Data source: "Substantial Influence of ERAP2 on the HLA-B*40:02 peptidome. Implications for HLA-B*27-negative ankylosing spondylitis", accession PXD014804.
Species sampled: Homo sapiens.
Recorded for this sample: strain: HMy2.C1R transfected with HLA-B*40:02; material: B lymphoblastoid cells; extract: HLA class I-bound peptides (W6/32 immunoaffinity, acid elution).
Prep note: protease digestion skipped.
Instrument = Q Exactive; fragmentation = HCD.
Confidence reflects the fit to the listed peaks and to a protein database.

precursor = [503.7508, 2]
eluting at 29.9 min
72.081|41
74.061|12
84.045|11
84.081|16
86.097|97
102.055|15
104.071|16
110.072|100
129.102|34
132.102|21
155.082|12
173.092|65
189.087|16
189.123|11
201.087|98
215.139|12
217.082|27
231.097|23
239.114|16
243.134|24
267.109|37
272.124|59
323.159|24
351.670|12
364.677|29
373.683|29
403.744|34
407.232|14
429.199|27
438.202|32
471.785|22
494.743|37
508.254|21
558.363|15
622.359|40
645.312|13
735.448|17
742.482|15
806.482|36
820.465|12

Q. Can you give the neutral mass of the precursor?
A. 1005.487 Da, i.e. (m/z − 1.00728) × 2.

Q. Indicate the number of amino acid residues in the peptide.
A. Residues: 8.

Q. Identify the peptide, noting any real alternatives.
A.
  HELQHTEL	99%

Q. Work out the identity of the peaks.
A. 74.061 (immonium T) | 84.045 (immonium E-H2O) | 86.097 (immonium L/I) | 102.055 (immonium E) | 110.072 (immonium H) | 132.102 (y1) | 231.097 (internal-TE) | 239.114 (a2) | 243.134 (y2-H2O) | 267.109 (b2) | 323.159 (b5^2) | 364.677 (b6-H2O^2) | 373.683 (b6^2) | 429.199 (b7-H2O^2) | 438.202 (b7^2) | 494.743 (prec-H2O^2) | 508.254 (b4) | 645.312 (b5)
Probably mixed in: AEALSKM(ox)KL (2+, m/z 503.78): 201.087 (b2) | 272.124 (b3) | 407.232 (y3) | 622.359 (y5) | 735.448 (y6) | 806.482 (y7)